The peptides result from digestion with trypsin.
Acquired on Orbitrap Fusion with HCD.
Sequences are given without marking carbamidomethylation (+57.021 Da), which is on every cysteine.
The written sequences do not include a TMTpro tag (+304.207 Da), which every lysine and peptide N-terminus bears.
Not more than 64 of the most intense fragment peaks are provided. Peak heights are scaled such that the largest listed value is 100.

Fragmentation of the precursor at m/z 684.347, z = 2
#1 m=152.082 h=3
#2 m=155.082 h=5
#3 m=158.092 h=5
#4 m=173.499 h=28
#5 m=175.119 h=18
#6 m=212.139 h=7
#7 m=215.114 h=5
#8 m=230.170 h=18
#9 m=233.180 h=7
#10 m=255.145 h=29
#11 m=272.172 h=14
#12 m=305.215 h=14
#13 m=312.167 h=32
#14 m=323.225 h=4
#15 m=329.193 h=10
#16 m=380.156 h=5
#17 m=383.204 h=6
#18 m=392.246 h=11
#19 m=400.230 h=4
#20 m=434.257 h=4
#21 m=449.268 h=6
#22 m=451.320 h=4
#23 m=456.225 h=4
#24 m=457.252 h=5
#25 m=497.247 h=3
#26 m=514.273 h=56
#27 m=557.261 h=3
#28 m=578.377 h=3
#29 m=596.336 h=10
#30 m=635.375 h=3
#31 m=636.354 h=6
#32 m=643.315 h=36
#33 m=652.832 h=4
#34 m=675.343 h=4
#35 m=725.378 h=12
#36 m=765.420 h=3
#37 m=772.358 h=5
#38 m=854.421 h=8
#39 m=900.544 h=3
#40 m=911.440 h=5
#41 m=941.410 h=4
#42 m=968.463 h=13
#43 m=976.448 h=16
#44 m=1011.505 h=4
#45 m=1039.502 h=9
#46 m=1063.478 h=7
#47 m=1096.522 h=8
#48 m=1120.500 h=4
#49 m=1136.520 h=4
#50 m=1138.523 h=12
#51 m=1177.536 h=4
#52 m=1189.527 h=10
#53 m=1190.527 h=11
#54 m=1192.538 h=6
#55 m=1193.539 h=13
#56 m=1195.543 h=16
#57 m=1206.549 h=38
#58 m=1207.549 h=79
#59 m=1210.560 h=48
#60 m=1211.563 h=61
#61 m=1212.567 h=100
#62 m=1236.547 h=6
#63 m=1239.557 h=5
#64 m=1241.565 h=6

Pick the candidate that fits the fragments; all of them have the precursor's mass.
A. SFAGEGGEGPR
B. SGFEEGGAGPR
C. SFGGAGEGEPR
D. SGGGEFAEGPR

B, peptide SGFEEGGAGPR. Per candidate, the matched b and y ions number 7 for A, 18 for B, 7 for C and 8 for D.

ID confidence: 99%
Peak assignments: 158.092 is y1-NH3, 175.119 is y1, 255.145 is y2-NH3, 272.172 is y2, 305.215 is intact tag, 312.167 is y3-NH3, 329.193 is y3, 383.204 is y4-NH3, 392.246 is b1, 400.230 is y4, 449.268 is b2, 457.252 is y5, 497.247 is y6-NH3, 514.273 is y6, 596.336 is b3, 643.315 is y7, 675.343 is p-H2O++, 725.378 is b4, 772.358 is y8, 854.421 is b5, 911.440 is b6, 968.463 is b7, 976.448 is y10, 1011.505 is a8, 1039.502 is b8, 1096.522 is b9